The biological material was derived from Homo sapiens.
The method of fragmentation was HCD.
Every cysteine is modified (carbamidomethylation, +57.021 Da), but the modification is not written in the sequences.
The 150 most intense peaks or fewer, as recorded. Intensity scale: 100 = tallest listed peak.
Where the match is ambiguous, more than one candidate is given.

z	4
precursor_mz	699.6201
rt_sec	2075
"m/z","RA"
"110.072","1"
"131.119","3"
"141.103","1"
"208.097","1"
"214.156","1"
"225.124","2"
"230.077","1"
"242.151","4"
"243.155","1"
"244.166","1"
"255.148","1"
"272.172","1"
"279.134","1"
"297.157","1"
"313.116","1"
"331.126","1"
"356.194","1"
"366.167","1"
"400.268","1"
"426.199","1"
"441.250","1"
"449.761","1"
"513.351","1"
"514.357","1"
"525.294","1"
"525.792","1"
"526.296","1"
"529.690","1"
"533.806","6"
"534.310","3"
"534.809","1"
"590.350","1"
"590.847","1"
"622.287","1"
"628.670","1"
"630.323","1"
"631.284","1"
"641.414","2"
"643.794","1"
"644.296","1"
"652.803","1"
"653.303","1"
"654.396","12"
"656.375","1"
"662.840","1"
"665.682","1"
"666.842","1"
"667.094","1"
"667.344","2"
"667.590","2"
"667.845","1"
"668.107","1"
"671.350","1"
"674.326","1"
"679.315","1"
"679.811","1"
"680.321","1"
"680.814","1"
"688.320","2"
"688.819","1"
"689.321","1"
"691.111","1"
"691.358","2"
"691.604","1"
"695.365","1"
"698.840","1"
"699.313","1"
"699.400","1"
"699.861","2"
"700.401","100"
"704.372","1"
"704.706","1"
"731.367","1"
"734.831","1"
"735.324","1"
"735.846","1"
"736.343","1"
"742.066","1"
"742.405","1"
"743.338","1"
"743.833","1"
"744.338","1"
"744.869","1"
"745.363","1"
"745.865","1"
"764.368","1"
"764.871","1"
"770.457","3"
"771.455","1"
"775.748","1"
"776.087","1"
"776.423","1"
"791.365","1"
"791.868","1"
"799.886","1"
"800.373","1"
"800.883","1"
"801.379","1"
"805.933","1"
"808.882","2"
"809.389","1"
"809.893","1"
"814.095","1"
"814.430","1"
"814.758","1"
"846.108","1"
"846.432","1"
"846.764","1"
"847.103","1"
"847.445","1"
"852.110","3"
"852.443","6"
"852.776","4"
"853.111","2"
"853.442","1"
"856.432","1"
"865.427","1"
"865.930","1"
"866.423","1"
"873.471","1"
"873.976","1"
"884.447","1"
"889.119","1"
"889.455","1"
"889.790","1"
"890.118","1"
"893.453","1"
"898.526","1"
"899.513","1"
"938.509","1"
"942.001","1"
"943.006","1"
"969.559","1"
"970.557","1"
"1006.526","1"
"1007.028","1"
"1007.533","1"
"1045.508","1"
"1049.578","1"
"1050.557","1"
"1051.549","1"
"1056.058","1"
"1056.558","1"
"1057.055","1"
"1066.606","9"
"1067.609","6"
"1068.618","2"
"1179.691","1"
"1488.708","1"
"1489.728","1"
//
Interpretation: LQNDTLVEHHEQTALPAQEQLRPK
Certainty: 0.99
Alternative assignments: none close
Molecular formula: C120H195N37O40
Calculated monoisotopic mass: 2794.4362 Da
Matched intensity: 36%
Cleavages seen: 17 of 23
From protein: Nuclear receptor subfamily 1 group D member 2 (NR1D2, Q14995)
Position in protein: 207-230
Organism: Homo sapiens
Residues whose order the peaks leave open: L1-Q2, H10-A14, P23-K24
Peak identities:
immonium H	110.07
a2	214.16
b2-NH3	225.12
int(ND)	230.08
b2	242.15
b2 13C	243.16
y2	244.17
int(PAQ)	297.16
int(NDT-H2O)	313.12
int(NDT)	331.13
b3	356.19
y3	400.27
int(PAQE)	426.20
y7-NH3++	441.25
y7++	449.76
y4	513.35
y4 13C	514.36
y9-NH3++	525.29
y9-NH3++ 13C	525.79
y9-NH3++ 13C2	526.30
y9++	533.81
y9++ 13C	534.31
y9++ 13C2	534.81
y10++	590.35
y10++ 13C	590.85
y5	641.41
b6-H2O	667.34
y17+++	671.35
precursor-NH3++++	695.37
y18+++	704.37
y18+++ 13C	704.71
y19+++	742.07
y19+++ 13C	742.41
b13-H2O++	764.37
b13-H2O++ 13C	764.87
y6	770.46
y6 13C	771.46
y20+++	775.75
y20+++ 13C	776.09
y20+++ 13C2	776.42
b14-H2O++	799.89
b14-NH3++	800.37
b14++	808.88
b14++ 13C	809.39
b14++ 13C2	809.89
y21+++	814.10
y21+++ 13C	814.43
y21+++ 13C2	814.76
y22+++	852.11
y22+++ 13C	852.44
y22+++ 13C2	852.78
y22+++ 13C3	853.11
b15-H2O++	856.43
b15++	865.43
b15++ 13C	865.93
y15++	873.47
y15++ 13C	873.98
y7	898.53
y16++	942.00
y8	969.56
y8 13C	970.56
y17++	1006.53
y17++ 13C	1007.03
y17++ 13C2	1007.53
y9-NH3	1049.58
y18++	1056.06
y18++ 13C	1056.56
y18++ 13C2	1057.06
y9	1066.61
y9 13C	1067.61
y9 13C2	1068.62
y10	1179.69